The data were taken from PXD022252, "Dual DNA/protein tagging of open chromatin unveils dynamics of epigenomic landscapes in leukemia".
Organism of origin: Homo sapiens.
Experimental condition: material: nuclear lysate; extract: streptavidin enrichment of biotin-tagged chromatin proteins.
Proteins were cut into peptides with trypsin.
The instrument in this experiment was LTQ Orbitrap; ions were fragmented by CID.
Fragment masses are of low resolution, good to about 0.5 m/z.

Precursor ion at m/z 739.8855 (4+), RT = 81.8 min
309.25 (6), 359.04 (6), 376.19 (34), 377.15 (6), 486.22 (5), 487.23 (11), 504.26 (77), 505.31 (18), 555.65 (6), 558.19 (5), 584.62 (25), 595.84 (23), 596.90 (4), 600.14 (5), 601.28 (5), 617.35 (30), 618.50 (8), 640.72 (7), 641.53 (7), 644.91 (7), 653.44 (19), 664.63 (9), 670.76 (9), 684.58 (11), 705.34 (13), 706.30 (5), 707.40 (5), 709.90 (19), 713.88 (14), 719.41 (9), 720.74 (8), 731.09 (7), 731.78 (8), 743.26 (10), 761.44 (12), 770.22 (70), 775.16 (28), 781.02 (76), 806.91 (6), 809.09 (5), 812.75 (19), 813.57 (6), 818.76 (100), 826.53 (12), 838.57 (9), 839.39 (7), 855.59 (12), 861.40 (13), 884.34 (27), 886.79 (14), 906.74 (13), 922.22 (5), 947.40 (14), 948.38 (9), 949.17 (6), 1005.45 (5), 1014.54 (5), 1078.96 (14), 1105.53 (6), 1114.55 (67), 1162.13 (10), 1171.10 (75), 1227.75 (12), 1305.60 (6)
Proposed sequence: [TMT6plex]-QEAFLENEDLGNSLGSAEALLQK[TMT6plex] plus a sodium ion in place of a proton (+21.982 Da), site not determined (confidence 90%)
Matched peaks: 376.19 is y(1) +K[TMT6plex]; 504.26 is y(2) +Q; 617.35 is y(3) +L; 309.25 is y(3)^2; 640.72 is y(10)^2; 684.58 is y(11)^2 +S; 770.22 is y(13)^2 +GN; 826.53 is y(14)^2 +L; 884.34 is y(15)^2 +D; 487.23 is b(2) +[TMT6plex]-QE; 558.19 is b(3) +A; 705.34 is b(4) +F; 947.40 is b(6) +LE; 595.84 is b(8)^2 +NE; 1305.60 is b(9) +D; 653.44 is b(9)^2; 709.90 is b(10)^2 +L; 1078.96 is b(18)^2; 486.22 is y(2)-18; 377.15 is y(1) iso1; 505.31 is y(2) iso1; 618.50 is y(3) iso1; 706.30 is b(4) iso1